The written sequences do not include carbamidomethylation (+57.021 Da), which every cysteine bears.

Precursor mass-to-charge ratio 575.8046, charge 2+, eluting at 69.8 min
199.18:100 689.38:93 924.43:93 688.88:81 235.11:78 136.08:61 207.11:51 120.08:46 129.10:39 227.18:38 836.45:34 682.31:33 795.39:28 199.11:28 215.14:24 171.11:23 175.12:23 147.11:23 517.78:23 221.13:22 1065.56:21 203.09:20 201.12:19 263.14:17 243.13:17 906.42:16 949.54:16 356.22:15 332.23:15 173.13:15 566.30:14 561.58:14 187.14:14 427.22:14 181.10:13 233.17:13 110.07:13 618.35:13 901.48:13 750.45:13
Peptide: LIELFEDGSK, 0.90
Chemical formula: C52H83N11O18
Theoretical neutral mass: 1149.5918 Da
Mass error: +2.5 ppm
Bond coverage: 4 of 9
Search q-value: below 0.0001
Measured neutral mass: 1149.595 Da
Order taken from the database: F5-S9
Interpreted peaks: 199.18 a2, 924.43 y8, 120.08 immonium F, 129.10 y1-H2O, 227.18 b2, 682.31 y6, 795.39 y7, 147.11 y1, 906.42 y8-H2O, 356.22 b3

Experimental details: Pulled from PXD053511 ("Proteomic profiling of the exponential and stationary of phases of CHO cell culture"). Taxonomy: Cricetulus griseus. Recorded for this sample: strain: CHO-K1GS (non-antibody producing); material: cell pellet; medium: CD FortiCHO with 4 mM L-glutamine; treatment: cycloheximide before harvest; dose: 100 µg/ml for 5 min; time: 96 h (exponential phase). Digestion: trypsin. Fragmentation: HCD; instrument: Orbitrap Eclipse.